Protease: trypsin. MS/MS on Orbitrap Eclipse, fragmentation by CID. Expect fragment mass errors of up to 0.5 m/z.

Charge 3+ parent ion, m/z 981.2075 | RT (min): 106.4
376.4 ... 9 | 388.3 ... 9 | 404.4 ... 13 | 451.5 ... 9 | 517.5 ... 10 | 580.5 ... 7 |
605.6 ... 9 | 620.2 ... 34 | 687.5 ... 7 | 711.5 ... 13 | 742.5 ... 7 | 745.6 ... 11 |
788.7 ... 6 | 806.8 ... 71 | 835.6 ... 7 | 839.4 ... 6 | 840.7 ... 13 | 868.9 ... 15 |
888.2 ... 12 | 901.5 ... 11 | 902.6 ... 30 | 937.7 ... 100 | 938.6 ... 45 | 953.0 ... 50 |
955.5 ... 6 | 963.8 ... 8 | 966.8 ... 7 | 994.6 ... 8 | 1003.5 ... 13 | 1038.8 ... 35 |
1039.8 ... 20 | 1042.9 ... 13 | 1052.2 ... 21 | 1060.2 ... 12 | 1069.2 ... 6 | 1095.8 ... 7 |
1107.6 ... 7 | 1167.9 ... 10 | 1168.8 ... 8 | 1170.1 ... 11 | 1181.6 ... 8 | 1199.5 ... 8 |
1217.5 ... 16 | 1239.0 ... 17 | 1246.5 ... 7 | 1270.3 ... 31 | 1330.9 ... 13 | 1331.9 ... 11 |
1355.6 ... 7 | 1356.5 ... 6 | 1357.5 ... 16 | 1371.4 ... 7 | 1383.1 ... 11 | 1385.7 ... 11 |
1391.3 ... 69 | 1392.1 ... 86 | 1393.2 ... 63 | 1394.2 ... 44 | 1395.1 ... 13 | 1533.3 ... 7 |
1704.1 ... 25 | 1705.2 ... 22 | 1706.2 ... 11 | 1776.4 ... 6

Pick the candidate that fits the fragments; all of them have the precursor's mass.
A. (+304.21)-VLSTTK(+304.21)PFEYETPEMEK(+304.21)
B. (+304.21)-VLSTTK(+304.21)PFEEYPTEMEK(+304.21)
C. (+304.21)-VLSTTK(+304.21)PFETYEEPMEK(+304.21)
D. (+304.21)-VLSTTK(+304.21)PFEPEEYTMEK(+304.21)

Answer: A
b and y ions matched: 20 for A, 16 for B, 16 for C and 13 for D.

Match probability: 99%
Marked peaks:
a1 376.4
b1 404.4
y1 451.5
b2 517.5
y2 580.5
b6^2 620.2
y3 711.5
b5-18 788.7
b9^2 806.8
y4 840.7
b10^2 888.2
y5 937.7
y5 M+1 938.6
b11^2 953.0
b12^2 1003.5
y6 1038.8
y6 M+1 1039.8
b13-18^2 1042.9
y7 1167.9
y7 M+1 1168.8
y14^2 1170.1
b6 1239.0
b16^2 1246.5
y8 1330.9
y8 M+1 1331.9
y11 1704.1
y11 M+1 1705.2